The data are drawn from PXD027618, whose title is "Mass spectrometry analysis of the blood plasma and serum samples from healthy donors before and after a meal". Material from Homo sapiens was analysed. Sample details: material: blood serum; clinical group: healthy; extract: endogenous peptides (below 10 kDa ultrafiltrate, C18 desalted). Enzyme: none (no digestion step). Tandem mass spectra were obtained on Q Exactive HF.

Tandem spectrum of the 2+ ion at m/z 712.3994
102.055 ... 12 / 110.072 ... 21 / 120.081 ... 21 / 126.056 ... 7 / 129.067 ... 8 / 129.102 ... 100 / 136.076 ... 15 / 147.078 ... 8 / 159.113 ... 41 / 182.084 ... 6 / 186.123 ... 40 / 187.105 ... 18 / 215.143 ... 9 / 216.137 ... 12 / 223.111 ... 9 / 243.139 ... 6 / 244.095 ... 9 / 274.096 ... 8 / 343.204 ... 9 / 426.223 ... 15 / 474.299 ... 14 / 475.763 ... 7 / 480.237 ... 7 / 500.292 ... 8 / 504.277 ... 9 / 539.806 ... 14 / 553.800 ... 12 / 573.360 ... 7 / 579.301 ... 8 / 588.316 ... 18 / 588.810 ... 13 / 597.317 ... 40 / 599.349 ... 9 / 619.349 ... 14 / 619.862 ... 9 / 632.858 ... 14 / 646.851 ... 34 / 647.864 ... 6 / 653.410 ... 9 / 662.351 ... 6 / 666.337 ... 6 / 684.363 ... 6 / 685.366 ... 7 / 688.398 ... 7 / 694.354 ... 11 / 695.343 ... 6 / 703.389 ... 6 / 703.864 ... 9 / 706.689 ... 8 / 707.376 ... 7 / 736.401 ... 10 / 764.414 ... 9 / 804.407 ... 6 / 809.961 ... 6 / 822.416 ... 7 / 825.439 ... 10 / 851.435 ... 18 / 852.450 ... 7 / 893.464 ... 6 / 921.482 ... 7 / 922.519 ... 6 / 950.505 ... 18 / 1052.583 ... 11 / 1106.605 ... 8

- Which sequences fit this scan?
  SVGKGAVHDVKDVL - 99%

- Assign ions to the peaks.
  110.072 = Imm-H; 129.067 = internal GA; 159.113 = a2; 186.123 = internal GK; 187.105 = b2; 216.137 = a3; 426.223 = b9²⁺; 474.299 = y4; 475.763 = b10²⁺; 500.292 = b6; 539.806 = b11²⁺; 573.360 = y5; 588.316 = b12-H2O²⁺; 588.810 = b12-NH3²⁺; 597.317 = b12²⁺; 599.349 = b7; 619.349 = y12²⁺; 646.851 = b13²⁺; 688.398 = y6; 703.389 = p-H2O²⁺; 736.401 = b8; 825.439 = y7; 851.435 = b9; 950.505 = b10; 1052.583 = y10

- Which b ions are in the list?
  b2, b6, b7, b8, b9, b10, b11, b12 and b13.